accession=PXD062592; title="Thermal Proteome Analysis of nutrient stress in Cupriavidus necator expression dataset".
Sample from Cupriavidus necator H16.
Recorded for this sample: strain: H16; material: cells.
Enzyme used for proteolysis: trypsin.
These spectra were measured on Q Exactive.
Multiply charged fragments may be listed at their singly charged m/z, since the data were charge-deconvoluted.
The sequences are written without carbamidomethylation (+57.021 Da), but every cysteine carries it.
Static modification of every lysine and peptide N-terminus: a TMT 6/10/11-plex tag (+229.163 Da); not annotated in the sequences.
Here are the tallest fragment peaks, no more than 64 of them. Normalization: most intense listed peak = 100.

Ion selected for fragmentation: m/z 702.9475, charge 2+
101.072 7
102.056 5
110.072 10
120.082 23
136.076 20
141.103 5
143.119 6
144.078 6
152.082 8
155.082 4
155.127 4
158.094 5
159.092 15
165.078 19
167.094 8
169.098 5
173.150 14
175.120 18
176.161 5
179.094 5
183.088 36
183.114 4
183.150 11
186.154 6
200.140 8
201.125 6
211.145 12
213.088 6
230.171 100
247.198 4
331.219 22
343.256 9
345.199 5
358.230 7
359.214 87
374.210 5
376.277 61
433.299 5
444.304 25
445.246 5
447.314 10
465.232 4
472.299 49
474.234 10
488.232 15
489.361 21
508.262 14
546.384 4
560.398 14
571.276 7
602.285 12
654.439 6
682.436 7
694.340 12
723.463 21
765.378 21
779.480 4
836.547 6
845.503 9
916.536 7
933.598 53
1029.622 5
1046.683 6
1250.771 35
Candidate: EIPIYALK
ID confidence: high, 99%
Other contenders: -
PTMs: only the fixed ones; Calculated mass: 1403.8794 Da; Matched intensity: 58%; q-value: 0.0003; Source protein: Serine protein kinase (prkA, Q0K3C7); Location: 129-136; Organism: Cupriavidus necator; Precursor neutral mass: 1403.880 Da; Termini: one end was not made by the enzyme; Order taken from the database: none
Annotation: 376.277 = y1+, 489.361 = y2+, 560.398 = y3+, 723.463 = y4+, 836.547 = y5+, 933.598 = y6+, 1046.683 = y7+, 359.214 = b1+, 472.299 = b2+, 682.436 = b4+, 845.503 = b5+, 916.536 = b6+, 1029.622 = b7+, 331.219 = a1+, 444.304 = a2+, 654.439 = a4+, 183.150 = int IP-CO, 211.145 = int IP, 374.210 = int PIY, 445.246 = int PIYA, 102.056 = E immonium, 136.076 = Y immonium, 230.171 = whole tag